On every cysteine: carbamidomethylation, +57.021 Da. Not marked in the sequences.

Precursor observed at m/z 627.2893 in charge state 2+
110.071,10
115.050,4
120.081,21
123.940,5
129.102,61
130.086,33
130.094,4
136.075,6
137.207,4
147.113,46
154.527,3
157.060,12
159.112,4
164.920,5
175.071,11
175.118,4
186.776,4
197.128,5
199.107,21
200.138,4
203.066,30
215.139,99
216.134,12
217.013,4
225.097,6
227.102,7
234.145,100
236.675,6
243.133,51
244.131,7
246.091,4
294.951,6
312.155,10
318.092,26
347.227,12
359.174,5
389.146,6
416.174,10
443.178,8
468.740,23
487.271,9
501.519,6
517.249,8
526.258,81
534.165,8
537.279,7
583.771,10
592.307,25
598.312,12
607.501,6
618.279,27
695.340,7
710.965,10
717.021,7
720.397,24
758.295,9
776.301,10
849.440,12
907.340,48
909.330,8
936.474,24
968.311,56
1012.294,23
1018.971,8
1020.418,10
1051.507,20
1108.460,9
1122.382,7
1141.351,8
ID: SDDSEKNMISK (confident)
Mods: none
Precursor mass error: +2.8 ppm
Cleavages seen: 10 of 10
Protein: Cullin-3 (CUL3, Q13618)
Species: Homo sapiens
Measured neutral mass: 1252.564 Da
Order not fixed by the main ion series: none
Fragment assignments: y(1)-H2O at 129.102; y(1)-NH3 at 130.086; y(1) at 147.113; a(2) at 175.071; b(2) at 203.066; y(2)-H2O at 216.134; y(2) at 234.145; internal NM at 246.091; b(3) at 318.092; y(3) at 347.227; internal NMI at 359.174; y(8)++ at 468.740; y(9)-H2O++ at 517.249; y(9)++ at 526.258; b(5) at 534.165; y(10)++ at 583.771; y(5) at 592.307; prec-H2O++ at 618.279; y(6) at 720.397; b(7)-H2O at 758.295; b(7) at 776.301; y(7) at 849.440; b(8) at 907.340; y(8) at 936.474; b(9) at 1020.418; y(9) at 1051.507

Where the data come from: Species sampled: Homo sapiens. Fragmentation technique: HCD.